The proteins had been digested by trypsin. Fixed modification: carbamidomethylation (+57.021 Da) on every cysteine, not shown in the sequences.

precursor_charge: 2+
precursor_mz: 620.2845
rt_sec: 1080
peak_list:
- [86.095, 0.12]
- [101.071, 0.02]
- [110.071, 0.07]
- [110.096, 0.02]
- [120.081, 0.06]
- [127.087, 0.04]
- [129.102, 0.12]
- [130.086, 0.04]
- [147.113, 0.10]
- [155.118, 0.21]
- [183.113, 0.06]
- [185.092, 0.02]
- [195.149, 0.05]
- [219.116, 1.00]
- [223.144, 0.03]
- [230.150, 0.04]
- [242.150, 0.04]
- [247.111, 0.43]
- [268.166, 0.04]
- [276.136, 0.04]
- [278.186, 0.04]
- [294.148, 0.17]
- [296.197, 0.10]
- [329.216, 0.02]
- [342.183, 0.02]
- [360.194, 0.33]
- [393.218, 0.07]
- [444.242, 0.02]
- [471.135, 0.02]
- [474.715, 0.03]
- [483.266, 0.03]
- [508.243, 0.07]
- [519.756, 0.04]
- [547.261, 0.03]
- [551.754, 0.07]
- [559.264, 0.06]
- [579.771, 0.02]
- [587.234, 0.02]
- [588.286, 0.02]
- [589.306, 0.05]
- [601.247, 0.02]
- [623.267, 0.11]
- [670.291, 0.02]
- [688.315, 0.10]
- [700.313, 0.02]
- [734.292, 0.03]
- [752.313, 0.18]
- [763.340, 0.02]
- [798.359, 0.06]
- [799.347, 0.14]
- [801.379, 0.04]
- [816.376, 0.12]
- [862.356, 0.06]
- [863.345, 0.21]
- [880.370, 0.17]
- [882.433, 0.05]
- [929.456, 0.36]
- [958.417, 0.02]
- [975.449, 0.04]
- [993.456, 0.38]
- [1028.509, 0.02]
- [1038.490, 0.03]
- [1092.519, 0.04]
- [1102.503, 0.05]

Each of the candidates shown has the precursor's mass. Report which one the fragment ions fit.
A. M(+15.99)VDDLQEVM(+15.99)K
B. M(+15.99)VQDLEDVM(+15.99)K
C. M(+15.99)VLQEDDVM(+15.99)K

Choice C (M(+15.99)VLQEDDVM(+15.99)K).

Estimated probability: 99%
Explained peaks: 147.113 y1, 294.148 y2, 393.218 y3, 508.243 y4, 623.267 y5, 752.313 y6, 880.370 y7, 993.456 y8, 1092.519 y9, 247.111 b2, 360.194 b3, 129.102 y1-H2O, 130.086 y1-NH3, 230.150 y2-CH4SO, 276.136 y2-H2O, 329.216 y3-CH4SO, 444.242 y4-CH4SO, 688.315 y6-CH4SO, 816.376 y7-CH4SO, 862.356 y7-H2O, 863.345 y7-NH3, 929.456 y8-CH4SO, 975.449 y8-H2O, 183.113 b2-CH4SO, 296.197 b3-CH4SO, 342.183 b3-H2O, 219.116 a2, 588.286 precursor-CH4SO++, 242.150 internal-LQ, 86.095 Imm-L/I, 101.071 Imm-Q